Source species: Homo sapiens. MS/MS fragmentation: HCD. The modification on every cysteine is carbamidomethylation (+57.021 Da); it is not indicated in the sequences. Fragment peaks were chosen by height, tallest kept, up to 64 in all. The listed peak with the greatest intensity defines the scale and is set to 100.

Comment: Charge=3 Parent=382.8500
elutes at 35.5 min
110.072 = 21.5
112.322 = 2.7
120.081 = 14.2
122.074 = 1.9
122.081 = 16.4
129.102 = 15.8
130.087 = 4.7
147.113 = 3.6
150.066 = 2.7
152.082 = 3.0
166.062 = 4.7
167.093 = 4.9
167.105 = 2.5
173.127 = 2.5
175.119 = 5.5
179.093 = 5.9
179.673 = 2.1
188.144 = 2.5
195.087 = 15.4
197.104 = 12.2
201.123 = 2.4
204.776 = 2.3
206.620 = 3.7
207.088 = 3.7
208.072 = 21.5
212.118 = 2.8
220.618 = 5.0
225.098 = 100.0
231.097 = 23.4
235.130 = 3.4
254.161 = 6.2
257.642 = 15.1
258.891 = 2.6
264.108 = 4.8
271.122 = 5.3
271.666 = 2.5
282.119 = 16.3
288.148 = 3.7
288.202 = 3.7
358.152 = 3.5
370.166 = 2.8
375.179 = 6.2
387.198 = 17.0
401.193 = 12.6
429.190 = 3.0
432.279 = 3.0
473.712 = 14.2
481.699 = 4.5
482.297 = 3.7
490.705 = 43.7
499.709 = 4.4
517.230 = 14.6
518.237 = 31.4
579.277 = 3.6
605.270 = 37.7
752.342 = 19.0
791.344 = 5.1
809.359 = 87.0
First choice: ISHGFSMRPD (99%)
Theoretical neutral mass: 1145.5288 Da; Mass error: -0.5 ppm; Share of listed intensity explained: 68%; Backbone bonds with an ion: 8 of 9; Measured neutral mass: 1145.528 Da; Order not fixed by the main ion series: P9-D10
Peaks accounted for:
110.072 = 21.5 H immonium
112.322 = 2.7 ?
120.081 = 14.2 F immonium
122.074 = 1.9 ?
122.081 = 16.4 ?
129.102 = 15.8 ?
130.087 = 4.7 ?
147.113 = 3.6 ?
150.066 = 2.7 ?
152.082 = 3.0 ?
166.062 = 4.7 ?
167.093 = 4.9 internal-HG-CO
167.105 = 2.5 ?
173.127 = 2.5 a2
175.119 = 5.5 ?
179.093 = 5.9 ?
179.673 = 2.1 ?
188.144 = 2.5 ?
195.087 = 15.4 internal-HG
197.104 = 12.2 internal-SH-CO
201.123 = 2.4 b2
204.776 = 2.3 ?
206.620 = 3.7 ?
207.088 = 3.7 internal-SH-H2O
208.072 = 21.5 ?
212.118 = 2.8 ?
220.618 = 5.0 ?
225.098 = 100.0 internal-SH
231.097 = 23.4 y2
235.130 = 3.4 ?
254.161 = 6.2 internal-RP
257.642 = 15.1 ?
258.891 = 2.6 ?
264.108 = 4.8 internal-SHG-H2O
271.122 = 5.3 ?
271.666 = 2.5 ?
282.119 = 16.3 internal-SHG
288.148 = 3.7 internal-MR
288.202 = 3.7 ?
358.152 = 3.5 ?
370.166 = 2.8 ?
375.179 = 6.2 internal-SMR
387.198 = 17.0 y3
401.193 = 12.6 ?
429.190 = 3.0 internal-SHGF
432.279 = 3.0 ?
473.712 = 14.2 y8++
481.699 = 4.5 ?
482.297 = 3.7 ?
490.705 = 43.7 ?
499.709 = 4.4 ?
517.230 = 14.6 y9++
518.237 = 31.4 y4
579.277 = 3.6 ?
605.270 = 37.7 y5
752.342 = 19.0 y6
791.344 = 5.1 y7-H2O
809.359 = 87.0 y7